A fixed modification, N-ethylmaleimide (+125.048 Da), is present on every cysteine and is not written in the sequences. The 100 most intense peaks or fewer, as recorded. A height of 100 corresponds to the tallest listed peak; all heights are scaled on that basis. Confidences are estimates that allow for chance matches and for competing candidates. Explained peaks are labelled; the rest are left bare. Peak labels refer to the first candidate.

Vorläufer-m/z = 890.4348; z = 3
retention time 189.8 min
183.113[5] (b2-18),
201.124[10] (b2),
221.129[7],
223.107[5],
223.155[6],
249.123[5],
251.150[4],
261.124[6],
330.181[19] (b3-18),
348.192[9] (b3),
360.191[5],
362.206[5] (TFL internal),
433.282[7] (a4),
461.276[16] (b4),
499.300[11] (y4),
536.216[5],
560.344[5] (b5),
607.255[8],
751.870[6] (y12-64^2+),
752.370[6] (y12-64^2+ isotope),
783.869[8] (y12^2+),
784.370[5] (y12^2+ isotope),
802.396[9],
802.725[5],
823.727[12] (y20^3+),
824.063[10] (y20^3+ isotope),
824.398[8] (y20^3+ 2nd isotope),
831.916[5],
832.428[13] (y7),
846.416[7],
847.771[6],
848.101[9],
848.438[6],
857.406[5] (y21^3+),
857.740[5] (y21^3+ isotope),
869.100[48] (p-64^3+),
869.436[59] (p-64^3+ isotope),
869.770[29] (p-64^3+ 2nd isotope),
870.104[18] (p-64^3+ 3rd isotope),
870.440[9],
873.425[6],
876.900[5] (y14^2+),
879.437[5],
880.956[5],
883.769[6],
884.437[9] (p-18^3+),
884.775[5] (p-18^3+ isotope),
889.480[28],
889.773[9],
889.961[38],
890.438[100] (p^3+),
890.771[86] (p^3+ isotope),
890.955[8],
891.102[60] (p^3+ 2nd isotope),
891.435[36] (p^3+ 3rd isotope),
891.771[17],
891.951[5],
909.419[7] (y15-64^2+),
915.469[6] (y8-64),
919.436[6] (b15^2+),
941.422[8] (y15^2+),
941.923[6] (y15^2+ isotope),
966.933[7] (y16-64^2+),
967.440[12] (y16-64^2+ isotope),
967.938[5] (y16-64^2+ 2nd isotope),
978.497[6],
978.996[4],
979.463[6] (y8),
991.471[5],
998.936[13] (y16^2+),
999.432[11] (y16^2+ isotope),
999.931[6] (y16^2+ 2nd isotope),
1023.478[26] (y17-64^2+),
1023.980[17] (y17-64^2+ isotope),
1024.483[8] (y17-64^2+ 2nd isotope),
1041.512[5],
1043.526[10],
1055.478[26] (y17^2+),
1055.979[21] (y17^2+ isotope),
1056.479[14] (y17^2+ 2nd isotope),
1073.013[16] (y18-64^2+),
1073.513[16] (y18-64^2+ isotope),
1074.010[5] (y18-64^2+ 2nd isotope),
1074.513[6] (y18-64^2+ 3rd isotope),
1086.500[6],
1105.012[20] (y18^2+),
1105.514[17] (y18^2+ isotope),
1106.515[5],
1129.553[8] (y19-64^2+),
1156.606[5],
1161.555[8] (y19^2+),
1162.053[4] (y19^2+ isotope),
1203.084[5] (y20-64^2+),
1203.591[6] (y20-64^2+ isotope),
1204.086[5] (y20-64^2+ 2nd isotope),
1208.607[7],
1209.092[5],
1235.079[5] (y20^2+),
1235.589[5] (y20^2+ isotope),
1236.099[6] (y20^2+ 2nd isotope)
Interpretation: VTFLVLDEADRM(+15.99)FHM(+15.99)GFEPQVR - 99%
Modified residues: oxidation on M12 and oxidation on M15; Molecular formula: C119H181N31O35S2; Protein match: ATP-dependent RNA helicase DDX42 (DmRH27, Q9VTC1); Position in protein: 417-438; Organism: Drosophila melanogaster; Neutral mass: 2668.283 Da; Residues the ladder does not order: A9-D10, R11-H14, G16-E18, P19-R22

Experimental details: Origin (species): Drosophila melanogaster. Sample conditions: strain: S2R+; material: cells; genotype: control knockdown (lacZ dsRNA). Protease: trypsin. The fragmentation method was HCD, and the measurements were made on Q Exactive Plus.